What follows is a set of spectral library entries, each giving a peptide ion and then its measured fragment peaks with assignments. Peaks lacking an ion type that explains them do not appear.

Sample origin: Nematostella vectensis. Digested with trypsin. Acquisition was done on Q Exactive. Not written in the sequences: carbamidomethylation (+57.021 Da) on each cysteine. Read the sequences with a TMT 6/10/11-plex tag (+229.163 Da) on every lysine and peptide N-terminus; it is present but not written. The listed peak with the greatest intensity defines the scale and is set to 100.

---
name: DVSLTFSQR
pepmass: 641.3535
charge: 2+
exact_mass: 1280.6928
productMz: [101.071, 112.087, 120.081, 158.092, 175.118, 216.097, 230.169, 286.150, 303.176, 345.196, 373.182, 416.269, 444.263, 520.250, 531.296, 537.275, 616.384, 638.323, 644.379, 727.416, 745.426, 751.406, 838.440, 864.497, 874.484, 892.493, 937.507, 961.514, 979.525]
rel_int: [11, 14, 53, 14, 85, 15, 100, 18, 7, 53, 12, 11, 20, 6, 30, 7, 10, 11, 33, 26, 48, 9, 28, 7, 13, 14, 58, 10, 14]
assignment: ["immonium Q", "immonium R-NH3", "immonium F", "y1-NH3", "y1", "internal SQ", "tag ion", "y2-NH3", "y2", "b1", "y3-NH3", "a2", "b2", "y4-NH3", "b3", "y4", "a4", "y5", "b4", "b5-H2O", "b5", "y6", "y7", "a6", "b6-H2O", "b6", "y8", "b7-H2O", "b7"]
Posterior probability: 99%